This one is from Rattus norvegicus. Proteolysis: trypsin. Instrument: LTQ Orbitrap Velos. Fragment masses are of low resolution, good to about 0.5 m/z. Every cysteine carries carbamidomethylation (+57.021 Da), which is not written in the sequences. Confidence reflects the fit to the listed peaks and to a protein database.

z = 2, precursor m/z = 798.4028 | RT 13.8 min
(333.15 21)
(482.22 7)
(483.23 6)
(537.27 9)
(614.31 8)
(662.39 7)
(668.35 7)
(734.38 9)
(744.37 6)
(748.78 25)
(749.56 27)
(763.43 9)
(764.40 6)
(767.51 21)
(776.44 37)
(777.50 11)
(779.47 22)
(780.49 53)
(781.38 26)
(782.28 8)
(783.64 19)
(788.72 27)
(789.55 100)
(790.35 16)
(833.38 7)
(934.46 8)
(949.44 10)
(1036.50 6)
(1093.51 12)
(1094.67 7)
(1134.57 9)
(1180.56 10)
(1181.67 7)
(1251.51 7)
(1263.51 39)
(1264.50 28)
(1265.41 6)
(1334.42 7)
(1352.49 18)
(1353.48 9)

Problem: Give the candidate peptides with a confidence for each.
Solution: {"SRTASGSSVTSLEGTR": "very strong, 99%"}

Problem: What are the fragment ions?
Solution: y3 333.15, y6 662.39, y7 763.43, y9 949.44, y10 1036.50, y11 1093.51, y12 1180.56, y13 1251.51, b8 734.38, b9 833.38, b10 934.46, b12 1134.57, b13 1263.51, precursor-H2O++ 789.55, y7 iso1 764.40, y11 iso1 1094.67, y12 iso1 1181.67, b13 iso1 1264.50

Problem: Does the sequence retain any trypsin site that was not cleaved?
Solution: Missed cleavage count: 1; located after R2.

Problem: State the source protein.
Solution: Protein NDRG1 (Ndrg1, Q6JE36), residues 326 to 341 (shared; other genes: 1).

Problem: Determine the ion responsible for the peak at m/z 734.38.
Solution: For m/z 734.38, the assignment is b8: the first 8 residues (SRTASGSS), charge 1+.

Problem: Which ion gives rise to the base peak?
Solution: The ion precursor-H2O++ gives the peak at m/z 789.55; it corresponds to the whole peptide after loss of water.